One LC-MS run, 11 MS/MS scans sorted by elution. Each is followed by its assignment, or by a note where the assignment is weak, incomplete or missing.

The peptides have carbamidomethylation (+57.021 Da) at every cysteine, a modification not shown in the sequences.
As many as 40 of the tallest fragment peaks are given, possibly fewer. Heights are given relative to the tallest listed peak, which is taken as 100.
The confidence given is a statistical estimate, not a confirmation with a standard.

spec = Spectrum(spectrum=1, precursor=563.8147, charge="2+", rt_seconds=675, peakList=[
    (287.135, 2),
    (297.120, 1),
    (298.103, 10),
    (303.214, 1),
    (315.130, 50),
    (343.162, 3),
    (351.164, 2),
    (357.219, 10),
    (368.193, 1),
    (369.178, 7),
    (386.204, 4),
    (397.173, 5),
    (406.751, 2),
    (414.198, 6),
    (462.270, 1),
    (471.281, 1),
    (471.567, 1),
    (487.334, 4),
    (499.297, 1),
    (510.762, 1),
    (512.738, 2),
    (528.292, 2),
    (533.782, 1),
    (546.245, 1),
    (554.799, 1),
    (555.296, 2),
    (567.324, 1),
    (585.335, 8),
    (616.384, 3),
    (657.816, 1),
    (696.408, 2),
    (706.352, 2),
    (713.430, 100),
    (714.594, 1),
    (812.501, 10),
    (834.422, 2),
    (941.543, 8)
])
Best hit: ANEVPEAIRK
Assignment confidence: secure
Marked peaks:
287.135  a_3
297.120  b_3-18
298.103  b_3-17
303.214  y_2
315.130  b_3
343.162  int NEV
357.219  y_6^2
386.204  a_4
397.173  b_4-17
406.751  y_7^2
414.198  b_4
462.270  y_8-18^2
487.334  y_4
528.292  y_9^2
555.296  precursor-17^2
567.324  int PEAIR
616.384  y_5
696.408  y_6-17
713.430  y_6
812.501  y_7
941.543  y_8

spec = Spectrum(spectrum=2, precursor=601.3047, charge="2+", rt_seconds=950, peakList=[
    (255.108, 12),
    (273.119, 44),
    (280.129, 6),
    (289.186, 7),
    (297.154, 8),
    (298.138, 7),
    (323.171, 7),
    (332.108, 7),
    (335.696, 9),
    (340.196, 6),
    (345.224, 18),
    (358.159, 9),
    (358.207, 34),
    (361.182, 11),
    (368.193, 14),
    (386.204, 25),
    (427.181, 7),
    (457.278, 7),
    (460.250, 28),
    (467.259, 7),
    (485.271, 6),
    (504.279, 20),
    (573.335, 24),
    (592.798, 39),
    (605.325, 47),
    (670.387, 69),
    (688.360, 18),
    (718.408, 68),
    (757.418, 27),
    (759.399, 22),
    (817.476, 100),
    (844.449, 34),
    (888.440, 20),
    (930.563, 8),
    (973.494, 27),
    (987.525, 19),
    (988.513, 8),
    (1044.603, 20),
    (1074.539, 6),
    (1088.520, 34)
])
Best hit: IDESSPLVDAR
Assignment confidence: secure
Marked peaks:
332.108  int DES
335.696  y_6^2
358.159  b_3
361.182  y_3
427.181  b_4-18
460.250  y_4
573.335  y_5
670.387  y_6
757.418  y_7
844.449  y_8
973.494  y_9
1088.520  y_10
Likely interfering peptide: SAGGIVLTGTAAGK, 2+, precursor 601.84. Ions: b_4 273.119, b_5 386.204, b_6 485.271, y_6 504.279, y_7 605.325, y_8 718.408, y_9 817.476, y_10 930.563, y_12 1044.603

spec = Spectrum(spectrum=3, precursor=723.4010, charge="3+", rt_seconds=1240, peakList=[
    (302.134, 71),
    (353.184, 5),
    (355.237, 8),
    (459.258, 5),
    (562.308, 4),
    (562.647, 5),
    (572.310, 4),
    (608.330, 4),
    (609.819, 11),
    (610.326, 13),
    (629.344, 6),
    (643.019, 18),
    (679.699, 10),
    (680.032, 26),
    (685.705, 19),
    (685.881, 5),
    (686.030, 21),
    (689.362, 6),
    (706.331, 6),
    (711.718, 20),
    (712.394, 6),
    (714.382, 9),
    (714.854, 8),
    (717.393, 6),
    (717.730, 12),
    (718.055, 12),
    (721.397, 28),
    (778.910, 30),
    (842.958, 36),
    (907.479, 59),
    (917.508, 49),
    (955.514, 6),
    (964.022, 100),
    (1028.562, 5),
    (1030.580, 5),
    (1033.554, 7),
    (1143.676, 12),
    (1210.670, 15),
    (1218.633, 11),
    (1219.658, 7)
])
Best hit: LQIEKDALARNEQQLATAR
Assignment confidence: probable
Marked peaks:
355.237  b_3
643.019  y_17^3
685.705  y_18^3
685.881  y_12^2
712.394  y_13-18^2
717.393  precursor-18^3
717.730  precursor-18^3 M+1
721.397  y_13^2
778.910  y_14^2
842.958  y_15^2
907.479  y_16^2
955.514  y_17-17^2
964.022  y_17^2

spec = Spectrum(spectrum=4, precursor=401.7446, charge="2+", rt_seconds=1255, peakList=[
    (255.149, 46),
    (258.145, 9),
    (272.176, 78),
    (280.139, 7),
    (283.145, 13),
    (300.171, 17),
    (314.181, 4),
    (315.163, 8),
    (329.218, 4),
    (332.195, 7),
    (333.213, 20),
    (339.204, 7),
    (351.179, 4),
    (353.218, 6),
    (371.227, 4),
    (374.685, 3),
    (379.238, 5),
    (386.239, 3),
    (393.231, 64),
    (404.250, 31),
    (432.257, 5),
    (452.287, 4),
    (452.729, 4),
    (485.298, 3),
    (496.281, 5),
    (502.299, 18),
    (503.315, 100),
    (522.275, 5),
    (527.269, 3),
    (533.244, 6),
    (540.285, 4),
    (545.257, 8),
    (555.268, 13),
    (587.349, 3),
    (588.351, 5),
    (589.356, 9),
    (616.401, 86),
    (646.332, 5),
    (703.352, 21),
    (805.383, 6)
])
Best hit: WLVASVK
Assignment confidence: secure
Marked peaks:
258.145  int VAS
272.176  a_2
300.171  b_2
333.213  y_3
371.227  int LVAS
386.239  y_4-18
393.231  precursor-17^2
404.250  y_4
503.315  y_5
616.401  y_6

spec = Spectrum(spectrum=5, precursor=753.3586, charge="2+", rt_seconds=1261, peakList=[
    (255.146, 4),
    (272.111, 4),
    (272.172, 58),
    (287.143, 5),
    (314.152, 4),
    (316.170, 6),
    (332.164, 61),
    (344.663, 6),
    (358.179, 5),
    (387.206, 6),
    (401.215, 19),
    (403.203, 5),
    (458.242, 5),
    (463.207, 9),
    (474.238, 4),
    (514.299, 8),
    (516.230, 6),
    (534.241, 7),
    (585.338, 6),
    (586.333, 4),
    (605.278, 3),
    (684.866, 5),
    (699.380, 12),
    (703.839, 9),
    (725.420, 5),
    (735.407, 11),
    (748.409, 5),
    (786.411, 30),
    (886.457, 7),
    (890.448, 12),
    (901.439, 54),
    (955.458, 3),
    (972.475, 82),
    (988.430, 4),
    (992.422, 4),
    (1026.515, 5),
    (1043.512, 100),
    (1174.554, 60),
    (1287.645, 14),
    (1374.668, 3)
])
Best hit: SMLMAADSNAIEPR
Assignment confidence: secure
Marked peaks:
255.146  y_2-17
272.172  y_2
314.152  b_3-18
316.170  int LMA
332.164  b_3
387.206  int LMAA
401.215  y_3
463.207  b_4
514.299  y_4
516.230  b_5-18
534.241  b_5
585.338  y_5
605.278  b_6
699.380  y_6
786.411  y_7
901.439  y_8
972.475  y_9
992.422  b_10
1043.512  y_10
1174.554  y_11
1287.645  y_12

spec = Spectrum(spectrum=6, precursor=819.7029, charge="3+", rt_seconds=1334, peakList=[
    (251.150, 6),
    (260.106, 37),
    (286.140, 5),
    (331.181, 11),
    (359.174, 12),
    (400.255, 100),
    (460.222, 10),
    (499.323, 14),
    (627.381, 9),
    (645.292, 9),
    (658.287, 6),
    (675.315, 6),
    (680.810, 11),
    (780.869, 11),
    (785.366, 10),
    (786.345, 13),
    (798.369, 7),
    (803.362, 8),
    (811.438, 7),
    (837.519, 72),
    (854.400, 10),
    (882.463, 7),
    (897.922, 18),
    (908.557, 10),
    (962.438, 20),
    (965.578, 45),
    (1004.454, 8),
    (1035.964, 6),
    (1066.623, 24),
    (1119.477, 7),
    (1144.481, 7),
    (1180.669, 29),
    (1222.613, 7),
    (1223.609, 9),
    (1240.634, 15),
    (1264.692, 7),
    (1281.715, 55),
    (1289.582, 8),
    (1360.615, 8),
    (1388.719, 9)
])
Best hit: VADTM[Oxidation]ESFTVAGIDSTHDEM[Oxidation]LR
Assignment confidence: probable
Marked peaks:
286.140  b_3
645.292  y_11^2
680.810  y_12^2
780.869  y_14^2
798.369  y_6-18
854.400  y_15^2
897.922  y_16^2
962.438  y_17^2
1004.454  y_8
1035.964  y_18^2
1119.477  y_9
1289.582  y_11
1360.615  y_12
Likely interfering peptide: GMAVTNTGAPIQVPVGK, 2+, precursor 820.44. Ions: b_3 260.106, b_4 359.174, y_4 400.255, b_5 460.222, y_5 499.323, y_6 627.381, b_7 675.315, y_8 837.519, y_9 908.557, y_10 965.578, y_11 1066.623, y_12 1180.669, b_13 1240.634, y_13 1281.715

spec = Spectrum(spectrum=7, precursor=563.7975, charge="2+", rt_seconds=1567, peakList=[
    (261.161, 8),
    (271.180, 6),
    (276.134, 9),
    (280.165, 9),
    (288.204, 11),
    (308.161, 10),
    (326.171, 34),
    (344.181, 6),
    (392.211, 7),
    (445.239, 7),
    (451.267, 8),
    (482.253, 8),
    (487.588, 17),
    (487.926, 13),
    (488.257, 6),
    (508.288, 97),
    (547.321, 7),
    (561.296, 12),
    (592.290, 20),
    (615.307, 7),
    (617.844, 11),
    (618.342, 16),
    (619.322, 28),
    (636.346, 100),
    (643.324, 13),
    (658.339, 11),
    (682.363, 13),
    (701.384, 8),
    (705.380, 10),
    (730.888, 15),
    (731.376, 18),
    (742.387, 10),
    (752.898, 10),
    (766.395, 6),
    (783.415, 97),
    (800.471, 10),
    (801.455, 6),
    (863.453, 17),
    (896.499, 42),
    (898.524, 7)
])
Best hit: ETLFQGYLR
Assignment confidence: secure
Marked peaks:
261.161  int LF
271.180  y_2-17
276.134  int FQ
288.204  y_2
326.171  b_3-18
344.181  b_3
392.211  y_6^2
451.267  y_3
508.288  y_4
619.322  y_5-17
636.346  y_5
766.395  y_6-17
783.415  y_6
896.499  y_7

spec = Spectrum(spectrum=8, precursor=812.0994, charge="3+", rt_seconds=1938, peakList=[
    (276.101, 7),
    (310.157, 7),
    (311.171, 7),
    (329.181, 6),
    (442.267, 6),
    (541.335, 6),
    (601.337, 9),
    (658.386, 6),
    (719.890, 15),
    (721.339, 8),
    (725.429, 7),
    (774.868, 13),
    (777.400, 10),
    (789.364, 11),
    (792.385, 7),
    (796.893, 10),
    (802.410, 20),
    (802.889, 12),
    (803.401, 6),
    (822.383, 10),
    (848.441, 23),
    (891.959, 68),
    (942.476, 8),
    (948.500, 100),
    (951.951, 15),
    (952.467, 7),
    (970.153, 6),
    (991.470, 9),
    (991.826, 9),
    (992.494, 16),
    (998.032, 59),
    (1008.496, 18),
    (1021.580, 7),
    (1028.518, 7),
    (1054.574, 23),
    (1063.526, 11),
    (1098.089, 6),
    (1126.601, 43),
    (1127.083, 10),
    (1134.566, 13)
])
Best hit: QILTGVYVQQAVAAGLTSGEATEK
Assignment confidence: uncertain
Marked peaks:
721.339  y_7
822.383  y_8
992.494  y_10
1063.526  y_11
1134.566  y_12
Likely interfering peptide: ALGSLVLSAADANRVPAGDALAVER, 3+, precursor 812.78. Ions: b_4 329.181, b_5 442.267, b_6 541.335, y_6 658.386

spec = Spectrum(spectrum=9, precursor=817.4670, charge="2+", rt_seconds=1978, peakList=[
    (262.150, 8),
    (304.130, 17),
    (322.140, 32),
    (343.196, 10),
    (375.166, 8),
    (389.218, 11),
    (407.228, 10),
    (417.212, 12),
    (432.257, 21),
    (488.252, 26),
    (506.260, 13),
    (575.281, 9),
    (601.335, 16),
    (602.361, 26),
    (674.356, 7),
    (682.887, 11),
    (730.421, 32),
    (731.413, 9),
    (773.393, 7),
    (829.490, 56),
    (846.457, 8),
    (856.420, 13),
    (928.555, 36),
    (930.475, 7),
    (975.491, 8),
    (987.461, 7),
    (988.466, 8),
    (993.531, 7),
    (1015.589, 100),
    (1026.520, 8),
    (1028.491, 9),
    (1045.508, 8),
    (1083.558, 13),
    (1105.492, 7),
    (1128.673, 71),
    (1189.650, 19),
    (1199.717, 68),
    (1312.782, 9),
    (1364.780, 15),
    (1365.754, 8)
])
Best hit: YGTIALSVVQGIGISR
Assignment confidence: secure
Marked peaks:
262.150  y_2
304.130  b_3-18
322.140  b_3
343.196  int GTIA
417.212  b_4-18
432.257  y_4
488.252  b_5-18
506.260  b_5
601.335  b_6-18
602.361  y_6
730.421  y_7
829.490  y_8
928.555  y_9
1015.589  y_10
1128.673  y_11
1199.717  y_12
1312.782  y_13

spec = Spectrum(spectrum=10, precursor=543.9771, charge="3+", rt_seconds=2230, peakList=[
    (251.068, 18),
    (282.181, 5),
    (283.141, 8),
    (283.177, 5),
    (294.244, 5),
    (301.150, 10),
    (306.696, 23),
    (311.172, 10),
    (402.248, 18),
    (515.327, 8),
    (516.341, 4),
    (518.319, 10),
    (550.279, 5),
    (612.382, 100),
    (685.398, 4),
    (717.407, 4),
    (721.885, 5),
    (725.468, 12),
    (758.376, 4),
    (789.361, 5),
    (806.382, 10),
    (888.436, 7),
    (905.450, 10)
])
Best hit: NSVFFPGGVLPLAVGR
Assignment confidence: probable
Marked peaks:
282.181  int PLA
283.141  b_3-18
301.150  b_3
306.696  y_6^2
311.172  int PGGV
402.248  y_4
515.327  y_5
518.319  y_11^2
612.382  y_6
725.468  y_7
789.361  b_8-17
806.382  b_8
905.450  b_9

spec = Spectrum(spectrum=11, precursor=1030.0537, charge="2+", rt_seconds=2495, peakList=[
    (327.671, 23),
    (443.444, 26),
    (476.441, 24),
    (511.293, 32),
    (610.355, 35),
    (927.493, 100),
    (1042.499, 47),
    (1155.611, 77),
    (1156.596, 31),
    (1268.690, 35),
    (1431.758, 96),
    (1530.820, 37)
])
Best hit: GTGTLVVYLLDPNIEDAIR
Assignment confidence: probable
Marked peaks:
511.293  b_6-18
610.355  b_7-18
927.493  y_8
1155.611  y_10
1268.690  y_11
1431.758  y_12
1530.820  y_13

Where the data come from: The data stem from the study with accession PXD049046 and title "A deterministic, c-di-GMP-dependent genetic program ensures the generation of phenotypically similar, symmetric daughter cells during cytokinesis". Biological source: Myxococcus xanthus. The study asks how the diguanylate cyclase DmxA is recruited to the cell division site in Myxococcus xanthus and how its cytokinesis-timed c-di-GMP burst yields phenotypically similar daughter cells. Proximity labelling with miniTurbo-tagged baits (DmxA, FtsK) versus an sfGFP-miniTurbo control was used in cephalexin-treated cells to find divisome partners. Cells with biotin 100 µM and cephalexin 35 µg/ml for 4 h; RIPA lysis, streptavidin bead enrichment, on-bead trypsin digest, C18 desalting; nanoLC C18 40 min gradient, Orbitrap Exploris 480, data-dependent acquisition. Recorded for this sample: material: cells; treatment: biotin 100 µM and cephalexin 35 µg/ml; time: 4 h; medium: 1% CTT liquid medium; extract: streptavidin enrichment of biotinylated proteins, on-bead tryptic digest. Digestion of the proteins employed trypsin. Acquisition details: instrument Orbitrap Exploris 480, fragmentation HCD.